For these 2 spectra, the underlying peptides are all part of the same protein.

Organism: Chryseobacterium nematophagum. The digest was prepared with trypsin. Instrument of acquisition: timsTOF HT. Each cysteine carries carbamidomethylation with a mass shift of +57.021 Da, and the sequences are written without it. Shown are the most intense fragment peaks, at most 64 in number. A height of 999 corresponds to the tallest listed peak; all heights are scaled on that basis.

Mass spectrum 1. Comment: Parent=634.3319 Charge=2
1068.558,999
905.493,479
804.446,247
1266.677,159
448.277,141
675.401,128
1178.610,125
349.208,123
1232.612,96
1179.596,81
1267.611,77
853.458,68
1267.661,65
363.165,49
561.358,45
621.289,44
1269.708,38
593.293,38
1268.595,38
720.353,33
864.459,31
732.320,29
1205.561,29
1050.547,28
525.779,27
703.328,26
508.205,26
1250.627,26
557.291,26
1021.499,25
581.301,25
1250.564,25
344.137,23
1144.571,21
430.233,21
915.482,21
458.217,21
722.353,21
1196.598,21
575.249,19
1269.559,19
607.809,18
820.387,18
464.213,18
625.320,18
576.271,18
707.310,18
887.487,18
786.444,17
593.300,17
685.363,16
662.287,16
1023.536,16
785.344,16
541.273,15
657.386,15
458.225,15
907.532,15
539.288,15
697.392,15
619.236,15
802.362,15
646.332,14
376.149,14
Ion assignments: 349.208: y3, 448.277: y4, 561.358: y5, 675.401: y6, 804.446: y7, 905.493: y8, 1068.558: y9, 363.165: b3, 464.213: b4, 707.310: b6, 820.387: b7, 657.386: y6-H2O, 786.444: y7-H2O, 887.487: y8-H2O, 1050.547: y9-H2O, 525.779: y9-H2O++, 1178.610: y10-H2O, 1179.596: y10-NH3, 575.249: b5-H2O, 802.362: b7-H2O, 625.320: prec-H2O++, 458.225: internal TENI, 508.205: internal YTEN
First choice: AQYTENIVTTK, 99%

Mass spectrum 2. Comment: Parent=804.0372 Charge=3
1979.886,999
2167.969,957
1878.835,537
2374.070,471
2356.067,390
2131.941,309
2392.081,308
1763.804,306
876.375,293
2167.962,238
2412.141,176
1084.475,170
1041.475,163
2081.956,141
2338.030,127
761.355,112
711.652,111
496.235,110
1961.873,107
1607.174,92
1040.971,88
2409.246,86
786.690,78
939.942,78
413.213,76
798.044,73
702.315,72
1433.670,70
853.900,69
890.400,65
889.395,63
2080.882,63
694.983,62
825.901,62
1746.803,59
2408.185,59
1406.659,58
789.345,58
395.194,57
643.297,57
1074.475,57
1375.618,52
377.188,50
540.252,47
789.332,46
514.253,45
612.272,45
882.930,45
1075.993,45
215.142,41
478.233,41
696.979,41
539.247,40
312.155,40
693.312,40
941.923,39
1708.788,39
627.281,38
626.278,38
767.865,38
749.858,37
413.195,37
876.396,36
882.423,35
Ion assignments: 539.247: y4, 626.278: y5, 789.345: y6, 876.375: y7, 761.355: y13++, 853.900: y15++, 1763.804: y16, 1878.835: y17, 1979.886: y18, 1040.971: y19++, 2167.962: y20, 1084.475: y20++, 889.395: b9, 767.865: b15++, 1746.803: y16-NH3, 1961.873: y18-H2O, 312.155: b3-H2O, 514.253: b5-H2O, 702.315: b14-H2O++, 2131.941: b20-H2O, 215.142: a2, 890.400: b9 13C, 1041.475: y19++ 13C
First choice: ELSTTDGGQSTDKTISYSYDNK, 99%

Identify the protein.
Teneurin-like YD-shell domain-containing protein (D1632_10710, A0A3M7LBY0).

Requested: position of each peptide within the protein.
AQYTENIVTTK (674-684), ELSTTDGGQSTDKTISYSYDNK (737-758).

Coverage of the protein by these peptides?
Residues covered: 33; residues in the protein: 1336; coverage: 2%.